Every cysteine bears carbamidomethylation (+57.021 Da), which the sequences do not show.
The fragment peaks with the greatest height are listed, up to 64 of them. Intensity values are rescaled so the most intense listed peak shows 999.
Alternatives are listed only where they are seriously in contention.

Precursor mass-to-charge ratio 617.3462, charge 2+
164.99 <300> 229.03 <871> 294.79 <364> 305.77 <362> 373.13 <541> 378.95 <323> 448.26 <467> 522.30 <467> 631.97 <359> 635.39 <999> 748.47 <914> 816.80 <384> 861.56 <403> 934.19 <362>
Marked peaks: y4 522.30, y5 635.39, y6 748.47, y7 861.56, b3 373.13
Proposed peptide: ENELIISFLR [highly likely, 90%]
Modified residues: none
Theoretical neutral mass: 1232.6765 Da
Mass error: +1.1 ppm
Matched intensity: 47%
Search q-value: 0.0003
Source protein: TBC1 domain family member 1 (TBC1D1, Q86TI0)
Neutral mass: 1232.678 Da
Residues the ladder does not order: E1-E3, S7-R10

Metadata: This sample is of Homo sapiens origin. Experimental condition: material: frontal cortex; clinical group: Alzheimer's disease. Protease: trypsin. Peptides were fragmented with HCD and the spectra were recorded on Orbitrap Eclipse.